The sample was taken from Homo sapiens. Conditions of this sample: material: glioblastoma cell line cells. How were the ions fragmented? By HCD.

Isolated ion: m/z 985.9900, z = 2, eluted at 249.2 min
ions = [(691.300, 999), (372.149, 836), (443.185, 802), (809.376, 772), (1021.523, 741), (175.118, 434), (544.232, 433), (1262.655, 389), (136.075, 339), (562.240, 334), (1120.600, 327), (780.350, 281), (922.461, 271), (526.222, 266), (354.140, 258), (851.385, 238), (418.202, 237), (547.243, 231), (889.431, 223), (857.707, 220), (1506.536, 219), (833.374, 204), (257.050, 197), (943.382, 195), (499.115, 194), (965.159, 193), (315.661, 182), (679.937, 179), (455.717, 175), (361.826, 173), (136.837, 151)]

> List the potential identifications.
[Carbamyl]-GSTTATFAAVVLYVENER
Match probability: 99%

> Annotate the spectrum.
136.075 = imm(Y), 175.118 = y1+, 372.149 = b4-H2O+, 418.202 = y3+, 443.185 = b5-H2O+, 544.232 = b6-H2O+, 547.243 = y4+, 562.240 = b6+, 691.300 = b7-H2O+, 780.350 = b8+, 809.376 = y6+, 833.374 = b9-H2O+, 851.385 = b9+, 922.461 = y7+, 1021.523 = y8+, 1120.600 = y9+, 1262.655 = y11+